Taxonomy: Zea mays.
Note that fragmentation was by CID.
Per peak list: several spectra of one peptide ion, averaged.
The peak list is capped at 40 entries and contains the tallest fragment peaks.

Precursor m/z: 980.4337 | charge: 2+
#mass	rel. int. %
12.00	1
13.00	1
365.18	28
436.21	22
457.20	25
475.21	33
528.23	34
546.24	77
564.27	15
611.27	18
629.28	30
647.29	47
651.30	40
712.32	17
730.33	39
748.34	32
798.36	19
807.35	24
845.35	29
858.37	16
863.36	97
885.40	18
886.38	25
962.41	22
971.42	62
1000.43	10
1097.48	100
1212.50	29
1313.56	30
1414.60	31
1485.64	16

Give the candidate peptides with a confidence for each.
STGTQATTDPDSFSQAMSK
Certainty: 0.99

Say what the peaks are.
1097.48 [y(10)], 863.36 [b(9)], 546.24 [b(6)], 971.42 [prec-H2O(2+)], 647.29 [b(7)], 651.30 [y(6)], 730.33 [b(8)-H2O], 528.23 [b(6)-H2O], 475.21 [b(5)], 748.34 [b(8)], 1414.60 [y(13)], 1313.56 [y(12)], 629.28 [b(7)-H2O], 845.35 [b(9)-H2O], 1212.50 [y(11)], 365.18 [y(3)], 886.38 [y(17)(2+)], 457.20 [b(5)-H2O], 807.35 [y(15)(2+)], 436.21 [y(4)], 798.36 [y(7)], 885.40 [y(8)], 1485.64 [y(14)], 564.27 [y(5)], 1000.43 [y(9)]